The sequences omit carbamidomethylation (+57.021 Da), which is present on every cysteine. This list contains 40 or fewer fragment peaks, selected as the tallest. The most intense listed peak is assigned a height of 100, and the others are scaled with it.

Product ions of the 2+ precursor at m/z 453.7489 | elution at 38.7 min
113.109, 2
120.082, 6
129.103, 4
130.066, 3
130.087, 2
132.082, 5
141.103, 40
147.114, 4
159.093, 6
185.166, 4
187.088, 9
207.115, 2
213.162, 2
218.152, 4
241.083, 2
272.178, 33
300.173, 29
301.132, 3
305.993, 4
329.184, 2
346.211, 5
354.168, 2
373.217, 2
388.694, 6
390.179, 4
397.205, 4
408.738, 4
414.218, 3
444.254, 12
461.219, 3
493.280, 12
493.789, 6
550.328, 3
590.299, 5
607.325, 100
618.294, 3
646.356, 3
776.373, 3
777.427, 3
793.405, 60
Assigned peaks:
147.114 y1
218.152 y2
346.211 y3
493.280 y4
607.325 y5
793.405 y6
397.205 y6^2
300.173 b2
414.218 b3
129.103 y1-H2O
130.087 y1-NH3
329.184 y3-NH3
590.299 y5-NH3
776.373 y6-NH3
388.694 y6-NH3^2
272.178 a2
301.132 internal WN
390.179 internal NFQ
461.219 internal NFQA
120.082 immonium F
159.093 immonium W
Possible sequences:
1) IWNFQAK (confidence 0.99)
Formula: C44H63N11O10; Theoretical neutral mass: 905.4759 Da; Protein match: Sulfotransferase 1C4 (SULT1C4, O75897); Protein positions: 38-44; Taxon: Homo sapiens; Stretches of unproven order: none

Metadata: The sample derives from Homo sapiens. Digested with trypsin. The peptide ions were fragmented by HCD.